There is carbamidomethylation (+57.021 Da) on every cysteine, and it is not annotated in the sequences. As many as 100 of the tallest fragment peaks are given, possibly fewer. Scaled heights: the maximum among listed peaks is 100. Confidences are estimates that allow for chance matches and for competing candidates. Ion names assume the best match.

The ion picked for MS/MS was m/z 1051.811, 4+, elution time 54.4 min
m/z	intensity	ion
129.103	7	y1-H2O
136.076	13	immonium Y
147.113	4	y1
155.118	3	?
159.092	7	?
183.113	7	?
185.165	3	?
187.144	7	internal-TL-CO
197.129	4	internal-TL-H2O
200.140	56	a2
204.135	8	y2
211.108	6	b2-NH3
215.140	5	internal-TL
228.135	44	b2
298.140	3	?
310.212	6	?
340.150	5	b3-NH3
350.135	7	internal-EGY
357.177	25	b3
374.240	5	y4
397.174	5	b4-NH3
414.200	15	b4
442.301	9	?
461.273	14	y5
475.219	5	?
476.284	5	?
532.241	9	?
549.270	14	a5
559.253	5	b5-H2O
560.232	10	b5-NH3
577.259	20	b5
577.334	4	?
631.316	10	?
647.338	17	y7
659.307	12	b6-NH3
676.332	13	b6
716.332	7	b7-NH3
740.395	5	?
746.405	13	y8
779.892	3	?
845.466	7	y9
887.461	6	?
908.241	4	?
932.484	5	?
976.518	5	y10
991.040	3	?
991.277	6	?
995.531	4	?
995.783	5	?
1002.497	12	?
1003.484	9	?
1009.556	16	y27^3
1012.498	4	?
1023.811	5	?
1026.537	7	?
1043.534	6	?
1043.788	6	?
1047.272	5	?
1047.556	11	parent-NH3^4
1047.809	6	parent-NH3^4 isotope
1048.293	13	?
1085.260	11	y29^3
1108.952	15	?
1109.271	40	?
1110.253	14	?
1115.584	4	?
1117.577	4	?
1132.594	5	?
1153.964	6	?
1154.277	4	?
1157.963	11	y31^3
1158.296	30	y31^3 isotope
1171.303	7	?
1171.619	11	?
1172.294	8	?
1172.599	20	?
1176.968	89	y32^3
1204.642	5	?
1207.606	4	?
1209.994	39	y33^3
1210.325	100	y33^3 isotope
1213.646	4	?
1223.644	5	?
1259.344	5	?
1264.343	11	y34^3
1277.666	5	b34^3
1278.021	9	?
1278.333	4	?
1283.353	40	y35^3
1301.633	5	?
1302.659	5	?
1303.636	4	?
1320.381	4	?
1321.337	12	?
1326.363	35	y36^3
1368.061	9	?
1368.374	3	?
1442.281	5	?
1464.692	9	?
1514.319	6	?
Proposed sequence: NLEGYVGFANLPNQVYRKSVKRGFEFTLMVVGESGLGK
P(correct): 0.90
Close rivals: -
Modifications: none
Chemical formula: C191H299N51O54S
Theoretical neutral mass: 4203.1939 Da
Protein: Septin-7 (SEPTIN7, Q16181)
Position in protein: 26-63
Organism: Homo sapiens

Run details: Sample organism: Homo sapiens. Proteins were proteolysed with trypsin. Precursor fragmentation: HCD.